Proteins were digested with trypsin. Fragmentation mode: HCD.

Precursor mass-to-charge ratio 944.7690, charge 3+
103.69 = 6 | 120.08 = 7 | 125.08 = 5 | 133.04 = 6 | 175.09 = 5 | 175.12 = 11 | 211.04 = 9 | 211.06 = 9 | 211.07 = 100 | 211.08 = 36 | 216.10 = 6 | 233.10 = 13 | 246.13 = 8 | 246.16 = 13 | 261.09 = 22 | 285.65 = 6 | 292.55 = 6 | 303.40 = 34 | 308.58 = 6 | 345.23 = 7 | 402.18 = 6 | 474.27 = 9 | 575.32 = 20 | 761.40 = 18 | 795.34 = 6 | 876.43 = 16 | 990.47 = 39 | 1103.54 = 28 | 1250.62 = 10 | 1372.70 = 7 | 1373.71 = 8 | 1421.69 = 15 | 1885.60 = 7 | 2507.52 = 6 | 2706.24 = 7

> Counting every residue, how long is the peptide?
Residue count: 24.

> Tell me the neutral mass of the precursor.
2831.285 Da, obtained as 3 × (m/z − 1.00728).

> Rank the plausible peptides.
- EMVGNTYSQC(+57.02)IQGNFLNDWTEVAR | 99%

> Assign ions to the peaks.
y_1 = 175.12 | y_2 = 246.16 | y_3 = 345.23 | y_4 = 474.27 | y_5 = 575.32 | y_6 = 761.40 | y_7 = 876.43 | y_8 = 990.47 | y_9 = 1103.54 | y_10 = 1250.62 | y_12 = 1421.69 | b_2 = 261.09 | b_7 = 795.34 | a_2 = 233.10 | internal-NT = 216.10 | internal-QC(+57.02)I = 402.18 | Imm-F = 120.08 | Imm-C(cam) = 133.04

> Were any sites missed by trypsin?
None.

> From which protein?
Probable enoyl-CoA hydratase, mitochondrial (Echs1, Q7JR58), residues 107 to 130.

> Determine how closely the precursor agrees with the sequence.
The error is +7.4 ppm, given a calculated m/z of 944.7620.

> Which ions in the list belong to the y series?
y1, y2, y3, y4, y5, y6, y7, y8, y9, y10 and y12.